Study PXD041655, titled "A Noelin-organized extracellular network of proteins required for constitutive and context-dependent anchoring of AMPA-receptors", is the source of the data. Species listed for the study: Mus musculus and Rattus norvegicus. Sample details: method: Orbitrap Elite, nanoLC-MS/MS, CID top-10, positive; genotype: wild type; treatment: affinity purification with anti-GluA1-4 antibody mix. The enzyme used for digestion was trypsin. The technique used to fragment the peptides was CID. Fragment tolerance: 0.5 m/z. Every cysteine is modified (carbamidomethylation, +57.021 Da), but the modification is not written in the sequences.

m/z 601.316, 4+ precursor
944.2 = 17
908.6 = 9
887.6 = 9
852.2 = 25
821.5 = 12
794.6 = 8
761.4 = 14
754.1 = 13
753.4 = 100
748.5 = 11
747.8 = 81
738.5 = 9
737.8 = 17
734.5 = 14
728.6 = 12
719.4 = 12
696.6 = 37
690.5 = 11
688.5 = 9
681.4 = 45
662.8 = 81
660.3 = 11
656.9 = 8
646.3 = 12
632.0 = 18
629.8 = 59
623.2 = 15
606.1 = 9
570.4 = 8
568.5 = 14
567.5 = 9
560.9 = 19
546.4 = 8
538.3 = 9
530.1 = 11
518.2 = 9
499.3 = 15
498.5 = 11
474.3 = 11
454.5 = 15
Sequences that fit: {"(fo)-HVKGYHYIIANLGFTDGDLLK": "30%", "HVK(fo)GYHYIIANLGFTDGDLLK": "5%"}
The site of the modification is ambiguous.
What each peak is, taking the likeliest candidate:
747.8 b13++
662.8 b11++
761.4 y7
821.5 b14++
719.4 b12++
660.3 y6
606.1 b10++
908.6 y8
570.4 b9++